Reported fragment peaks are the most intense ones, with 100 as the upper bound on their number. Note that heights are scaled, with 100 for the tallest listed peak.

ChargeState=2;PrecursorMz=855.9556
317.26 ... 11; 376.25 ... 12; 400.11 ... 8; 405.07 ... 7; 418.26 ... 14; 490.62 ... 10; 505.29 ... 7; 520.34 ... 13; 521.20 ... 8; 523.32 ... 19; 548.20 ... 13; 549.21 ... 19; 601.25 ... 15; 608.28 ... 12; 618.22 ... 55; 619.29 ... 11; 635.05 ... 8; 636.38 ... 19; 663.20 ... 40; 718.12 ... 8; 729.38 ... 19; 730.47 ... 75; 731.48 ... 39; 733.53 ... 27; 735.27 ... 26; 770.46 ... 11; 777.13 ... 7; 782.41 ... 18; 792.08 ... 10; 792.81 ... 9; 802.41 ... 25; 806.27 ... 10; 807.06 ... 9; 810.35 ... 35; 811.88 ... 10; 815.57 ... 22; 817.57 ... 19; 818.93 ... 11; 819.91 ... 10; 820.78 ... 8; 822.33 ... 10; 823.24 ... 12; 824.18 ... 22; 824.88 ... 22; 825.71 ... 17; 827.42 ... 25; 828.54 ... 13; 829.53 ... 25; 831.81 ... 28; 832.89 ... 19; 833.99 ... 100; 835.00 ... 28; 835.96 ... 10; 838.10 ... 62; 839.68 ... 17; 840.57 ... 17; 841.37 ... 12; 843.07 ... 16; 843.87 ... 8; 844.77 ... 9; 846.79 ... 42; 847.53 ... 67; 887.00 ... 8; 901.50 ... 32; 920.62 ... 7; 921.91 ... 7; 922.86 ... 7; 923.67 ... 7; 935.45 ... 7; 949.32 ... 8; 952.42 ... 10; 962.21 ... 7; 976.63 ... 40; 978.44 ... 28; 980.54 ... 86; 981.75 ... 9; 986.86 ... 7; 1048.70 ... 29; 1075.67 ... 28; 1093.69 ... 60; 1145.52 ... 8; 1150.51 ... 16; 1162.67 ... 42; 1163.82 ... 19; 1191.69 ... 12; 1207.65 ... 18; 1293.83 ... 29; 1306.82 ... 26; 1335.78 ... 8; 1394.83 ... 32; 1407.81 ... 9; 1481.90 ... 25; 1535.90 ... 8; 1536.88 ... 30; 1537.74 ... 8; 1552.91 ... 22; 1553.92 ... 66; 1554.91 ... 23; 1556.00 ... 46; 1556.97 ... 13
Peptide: [TMT6plex]-STMNFK[Acetyl]IGGVTER
Estimated confidence: 0.99
Modified residues: a TMT 6/10/11-plex tag on the N-terminus and acetylation on K6 | Monoisotopic mass: 1709.8973 Da | Precursor error: -0.4 ppm | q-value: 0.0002 | Organism: Homo sapiens | Measured neutral mass: 1709.897 Da
Annotation: b1 = 317.26 | y3 = 405.07 | b2 = 418.26 | b3 = 549.21 | y6 = 618.22 | y6 isotope = 619.29 | b4 = 663.20 | y7 = 731.48 | a5 = 782.41 | b5 = 810.35 | p-H2O++ = 846.79 | y8 = 901.50 | b6 = 980.54 | y9 = 1048.70 | b7-H2O = 1075.67 | b7 = 1093.69 | b8 = 1150.51 | y10 = 1162.67 | y10 isotope = 1163.82 | b9 = 1207.65 | y11 = 1293.83 | b10 = 1306.82 | y12 = 1394.83 | b11 = 1407.81 | b12 = 1536.88 | b12 isotope = 1537.74

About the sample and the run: Species of origin: Homo sapiens. Proteolysis: trypsin. Spectra from Orbitrap Fusion, fragmentation method CID. Fragment m/z values are accurate only to about 0.5.